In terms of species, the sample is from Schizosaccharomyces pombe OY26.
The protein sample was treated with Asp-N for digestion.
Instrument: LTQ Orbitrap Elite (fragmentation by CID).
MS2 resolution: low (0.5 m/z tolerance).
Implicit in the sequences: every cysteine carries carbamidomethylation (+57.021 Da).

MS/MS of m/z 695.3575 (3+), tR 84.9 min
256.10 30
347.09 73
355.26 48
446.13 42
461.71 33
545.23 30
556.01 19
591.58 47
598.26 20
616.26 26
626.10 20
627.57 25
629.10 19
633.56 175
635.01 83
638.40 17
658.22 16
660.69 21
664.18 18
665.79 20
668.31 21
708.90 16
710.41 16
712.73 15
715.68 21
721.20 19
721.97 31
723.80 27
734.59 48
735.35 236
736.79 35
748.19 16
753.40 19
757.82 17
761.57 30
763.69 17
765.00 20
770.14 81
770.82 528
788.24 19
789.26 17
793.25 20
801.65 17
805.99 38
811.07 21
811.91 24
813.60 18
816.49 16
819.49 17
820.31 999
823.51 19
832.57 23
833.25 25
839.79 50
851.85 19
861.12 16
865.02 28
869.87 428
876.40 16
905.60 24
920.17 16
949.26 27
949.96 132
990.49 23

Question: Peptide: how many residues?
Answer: Number of residues: 18.

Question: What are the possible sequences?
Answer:
1) DACVVAVTSFISPYRKDR (0.99)

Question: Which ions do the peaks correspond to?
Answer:
  347.09 b3
  446.13 b4
  545.23 b5
  591.58 y9++
  598.26 b6-H2O
  616.26 b6
  633.56 y16+++
  635.01 y10++
  735.35 y12++
  770.82 y13++
  820.31 y14++
  869.87 y15++
  949.96 y16++

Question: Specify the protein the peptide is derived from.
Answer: Adenylyl-sulfate kinase (met14, Q9P7G9), residues 95 to 112.

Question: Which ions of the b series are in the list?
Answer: b3, b4, b5 and b6.

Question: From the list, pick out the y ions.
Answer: y9, y10, y12, y13, y14, y15 and y16.

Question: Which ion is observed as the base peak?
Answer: At m/z 820.31: y14++, corresponding to the last 14 residues (VAVTSFISPYRKDR), charge 2+.